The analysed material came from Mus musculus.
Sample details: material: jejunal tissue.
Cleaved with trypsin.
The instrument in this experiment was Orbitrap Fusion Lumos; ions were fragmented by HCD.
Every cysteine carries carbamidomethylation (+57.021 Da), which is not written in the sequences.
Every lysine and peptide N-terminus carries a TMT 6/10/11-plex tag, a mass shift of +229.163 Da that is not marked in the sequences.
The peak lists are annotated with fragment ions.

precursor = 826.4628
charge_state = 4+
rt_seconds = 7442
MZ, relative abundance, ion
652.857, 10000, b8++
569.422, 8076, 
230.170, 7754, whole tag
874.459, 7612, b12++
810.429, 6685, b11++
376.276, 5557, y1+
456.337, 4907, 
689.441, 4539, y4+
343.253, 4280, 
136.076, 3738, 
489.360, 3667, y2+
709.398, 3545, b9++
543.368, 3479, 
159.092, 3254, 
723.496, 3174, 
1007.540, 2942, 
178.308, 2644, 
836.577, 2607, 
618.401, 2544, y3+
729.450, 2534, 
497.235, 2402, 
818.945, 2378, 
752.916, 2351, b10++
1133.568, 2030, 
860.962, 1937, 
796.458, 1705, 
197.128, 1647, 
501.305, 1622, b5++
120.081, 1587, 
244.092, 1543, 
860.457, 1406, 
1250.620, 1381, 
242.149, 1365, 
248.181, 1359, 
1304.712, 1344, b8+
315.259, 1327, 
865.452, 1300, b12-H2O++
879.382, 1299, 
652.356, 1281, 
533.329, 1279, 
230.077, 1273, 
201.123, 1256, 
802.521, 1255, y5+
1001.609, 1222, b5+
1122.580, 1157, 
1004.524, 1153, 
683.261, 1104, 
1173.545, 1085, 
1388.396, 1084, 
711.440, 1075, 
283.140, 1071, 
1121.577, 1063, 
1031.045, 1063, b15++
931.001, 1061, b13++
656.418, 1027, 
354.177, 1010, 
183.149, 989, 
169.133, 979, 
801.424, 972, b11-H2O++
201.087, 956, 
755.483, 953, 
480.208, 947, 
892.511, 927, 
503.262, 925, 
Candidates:
1) KLEGDSTDLSDQIAELQAQIAELK, 98%
Formula: C135[13C]12H247N32[15N]3O49; Calculated mass: 3301.8226 Da; Explained intensity: 42%; Bond coverage: 13 of 23; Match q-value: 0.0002; Source protein: Myosin-9 (Myh9, Q8VDD5); Residues: 1052-1075; Species: Mus musculus; Precursor neutral mass: 3301.822 Da; Order taken from the database: K1-D5, S6-D8, A14-E15, L16-Q19